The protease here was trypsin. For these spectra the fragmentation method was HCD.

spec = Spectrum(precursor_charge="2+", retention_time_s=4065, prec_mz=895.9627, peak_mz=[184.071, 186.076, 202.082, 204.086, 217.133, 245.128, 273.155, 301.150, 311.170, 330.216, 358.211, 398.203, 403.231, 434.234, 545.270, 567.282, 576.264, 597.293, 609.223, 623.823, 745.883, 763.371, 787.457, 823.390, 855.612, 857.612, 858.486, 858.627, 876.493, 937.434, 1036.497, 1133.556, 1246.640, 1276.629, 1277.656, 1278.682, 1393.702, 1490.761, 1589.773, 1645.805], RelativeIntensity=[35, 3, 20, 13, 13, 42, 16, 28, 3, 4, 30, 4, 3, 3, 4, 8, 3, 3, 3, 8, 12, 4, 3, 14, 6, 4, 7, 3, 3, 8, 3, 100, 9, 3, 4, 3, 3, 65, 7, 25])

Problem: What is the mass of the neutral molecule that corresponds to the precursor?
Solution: 1789.911 Da, obtained as 2 × (m/z − 1.00728).

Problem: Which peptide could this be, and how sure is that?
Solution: (+43.01)-SAVPFLPVNPEYSATR, probability 90%

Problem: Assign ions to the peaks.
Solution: 434.234 = y4 | 597.293 = y5 | 823.390 = y7 | 937.434 = y8 | 1036.497 = y9 | 1133.556 = y10 | 567.282 = y10^2+ | 1246.640 = y11 | 623.823 = y11^2+ | 1393.702 = y12 | 1490.761 = y13 | 745.883 = y13^2+ | 202.082 = b2 | 301.150 = b3 | 398.203 = b4 | 545.270 = b5 | 184.071 = b2-18 | 273.155 = a3 | 217.133 = PF-28 internal | 245.128 = PF internal | 311.170 = PVN internal | 358.211 = PFL internal

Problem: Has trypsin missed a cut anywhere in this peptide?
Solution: No.

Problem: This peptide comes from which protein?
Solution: ARF GTPase-activating protein GIT1 (GIT1, Q9Y2X7), residues 310 to 325.

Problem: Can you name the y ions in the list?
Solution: y4, y5, y7, y8, y9, y10, y11, y12 and y13.

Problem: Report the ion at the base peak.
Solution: The annotation at m/z 1133.556 is y10, which stands for the last 10 residues (PVNPEYSATR), charge 1+.